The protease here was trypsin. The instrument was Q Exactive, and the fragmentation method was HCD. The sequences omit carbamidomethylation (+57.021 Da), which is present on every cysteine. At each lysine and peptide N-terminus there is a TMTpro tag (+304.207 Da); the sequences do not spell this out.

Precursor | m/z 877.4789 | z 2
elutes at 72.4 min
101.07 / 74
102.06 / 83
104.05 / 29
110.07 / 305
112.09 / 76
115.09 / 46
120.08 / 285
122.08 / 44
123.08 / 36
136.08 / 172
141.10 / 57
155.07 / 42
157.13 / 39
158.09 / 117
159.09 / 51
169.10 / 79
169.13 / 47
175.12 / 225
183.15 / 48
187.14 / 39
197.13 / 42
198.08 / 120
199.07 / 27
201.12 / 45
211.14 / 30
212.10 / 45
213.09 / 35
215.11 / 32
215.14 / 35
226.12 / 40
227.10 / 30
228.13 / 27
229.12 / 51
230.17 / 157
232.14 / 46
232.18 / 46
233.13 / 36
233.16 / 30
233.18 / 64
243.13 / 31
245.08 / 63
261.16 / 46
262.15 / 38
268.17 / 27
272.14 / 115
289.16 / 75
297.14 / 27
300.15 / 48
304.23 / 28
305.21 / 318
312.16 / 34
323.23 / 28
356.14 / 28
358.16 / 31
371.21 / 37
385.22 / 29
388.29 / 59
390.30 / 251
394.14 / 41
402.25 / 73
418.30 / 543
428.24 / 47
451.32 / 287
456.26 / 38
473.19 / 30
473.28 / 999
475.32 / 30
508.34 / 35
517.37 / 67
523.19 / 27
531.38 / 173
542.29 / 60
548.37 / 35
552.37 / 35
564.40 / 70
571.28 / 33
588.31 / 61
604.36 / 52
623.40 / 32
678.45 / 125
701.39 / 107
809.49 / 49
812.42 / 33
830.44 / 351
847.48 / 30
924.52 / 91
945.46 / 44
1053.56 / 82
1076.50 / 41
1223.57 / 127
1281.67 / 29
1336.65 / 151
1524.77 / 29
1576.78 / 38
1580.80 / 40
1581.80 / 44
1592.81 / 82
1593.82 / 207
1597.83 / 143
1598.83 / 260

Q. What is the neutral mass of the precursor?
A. Evaluating 2 × (m/z − 1.00728) gives 1752.943 Da.

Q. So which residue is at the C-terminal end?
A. It is arginine (R).

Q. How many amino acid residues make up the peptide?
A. 13 amino acid residues.

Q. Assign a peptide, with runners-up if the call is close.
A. IIFMDEIDAIGGR, probability 0.99

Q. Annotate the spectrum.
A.
y5: 473.28
b1: 418.30
y8: 830.44
whole tag: 305.21
F immonium: 120.08
a1: 390.30
y1: 175.12
b2: 531.38
y12: 1336.65
y11: 1223.57
b3: 678.45
y1-NH3: 158.09
y3-NH3: 272.14
y7: 701.39
b5: 924.52
E immonium: 102.06
b6: 1053.56
R-NH3 immonium: 112.09
y3: 289.16
y4: 402.25
internal-DE: 245.08
y6: 588.31
internal-ID: 229.12
b4: 809.49
internal-IDA: 300.15
internal-IF: 261.16
y2: 232.14
internal-ID-CO: 201.12
y9: 945.46
y10: 1076.50
internal-FMD: 394.14
y5-NH3: 456.26
internal-EI-CO: 215.14
y8-H2O: 812.42
y6-NH3: 571.28
y2-NH3: 215.11
internal-DEI: 358.16
internal-EI: 243.13
internal-IF-CO: 233.16
internal-DEID: 473.19
b8: 1281.67
M immonium: 104.05
y4-NH3: 385.22
internal-IGG: 228.13
internal-FMDE: 523.19